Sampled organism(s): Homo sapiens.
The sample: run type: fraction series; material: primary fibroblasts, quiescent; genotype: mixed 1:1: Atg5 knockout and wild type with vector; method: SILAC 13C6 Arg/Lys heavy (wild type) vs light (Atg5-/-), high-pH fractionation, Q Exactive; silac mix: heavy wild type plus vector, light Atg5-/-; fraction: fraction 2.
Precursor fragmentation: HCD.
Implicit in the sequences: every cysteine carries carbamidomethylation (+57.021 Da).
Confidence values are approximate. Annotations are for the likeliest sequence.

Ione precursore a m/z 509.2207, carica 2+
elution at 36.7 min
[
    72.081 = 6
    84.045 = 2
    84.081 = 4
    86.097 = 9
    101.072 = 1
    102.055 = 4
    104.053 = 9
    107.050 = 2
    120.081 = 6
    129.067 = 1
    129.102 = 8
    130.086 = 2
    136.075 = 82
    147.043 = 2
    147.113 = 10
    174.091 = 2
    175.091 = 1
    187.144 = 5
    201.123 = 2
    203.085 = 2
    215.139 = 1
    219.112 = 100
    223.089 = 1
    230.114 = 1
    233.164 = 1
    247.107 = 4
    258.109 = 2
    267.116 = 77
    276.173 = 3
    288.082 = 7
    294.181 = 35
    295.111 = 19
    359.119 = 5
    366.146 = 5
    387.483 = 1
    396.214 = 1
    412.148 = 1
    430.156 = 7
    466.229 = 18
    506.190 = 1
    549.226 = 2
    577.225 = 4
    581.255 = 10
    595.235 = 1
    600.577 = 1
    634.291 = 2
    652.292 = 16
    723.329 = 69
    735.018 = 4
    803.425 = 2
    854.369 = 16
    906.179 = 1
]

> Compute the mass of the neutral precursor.
The value is 1016.427 Da, the product of (m/z − 1.00728) and 2.

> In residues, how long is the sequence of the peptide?
It contains 9 residues.

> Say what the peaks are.
147.113 y1 +K
294.181 y2 +F
466.229 y4 +GD
581.255 y5 +D
652.292 y6 +A
723.329 y7 +A
854.369 y8 +M
295.111 b2 +YM
366.146 b3 +A
129.102 y1-H2O
130.086 y1-NH3
267.116 a2
175.091 MA-CO internal
203.085 MA internal
258.109 AAD internal
288.082 DGD internal
359.119 ADGD internal
84.081 immonium K-NH3
104.053 immonium M
120.081 immonium F
136.075 immonium Y

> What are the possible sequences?
* YMAADGDFK (confidence 99%)

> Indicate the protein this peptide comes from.
Galectin-1 (LGALS1, P09382), residues 120 to 128.

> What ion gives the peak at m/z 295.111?
The peak at m/z 295.111 is assigned to b2, which represents the first 2 residues (YM), charge 1+.

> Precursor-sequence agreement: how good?
theoretical_mz=509.2209; error=-0.5 ppm.